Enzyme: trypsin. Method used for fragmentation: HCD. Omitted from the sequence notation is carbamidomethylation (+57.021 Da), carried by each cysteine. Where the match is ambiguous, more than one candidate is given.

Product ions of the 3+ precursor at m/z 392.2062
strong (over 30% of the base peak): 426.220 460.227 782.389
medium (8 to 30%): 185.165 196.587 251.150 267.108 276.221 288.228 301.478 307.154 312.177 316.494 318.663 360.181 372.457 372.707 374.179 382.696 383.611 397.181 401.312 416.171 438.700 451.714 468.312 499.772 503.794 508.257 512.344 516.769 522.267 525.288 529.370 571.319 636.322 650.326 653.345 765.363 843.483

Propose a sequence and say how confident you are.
{"(carb)-VIHEQVNHR": "confident, 99%"}

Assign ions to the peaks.
int IH = 251.15; int HE = 267.11; y7+++ = 307.15; y2 = 312.18; y5-NH3++ = 318.66; y6-H2O++ = 382.70; y3 = 426.22; y7-NH3++ = 451.71; y7++ = 460.23; y4-NH3 = 508.26; y8++ = 516.77; b4 = 522.27; y4 = 525.29; y5-NH3 = 636.32; b5 = 650.33; y5 = 653.35; y6-NH3 = 765.36; y6 = 782.39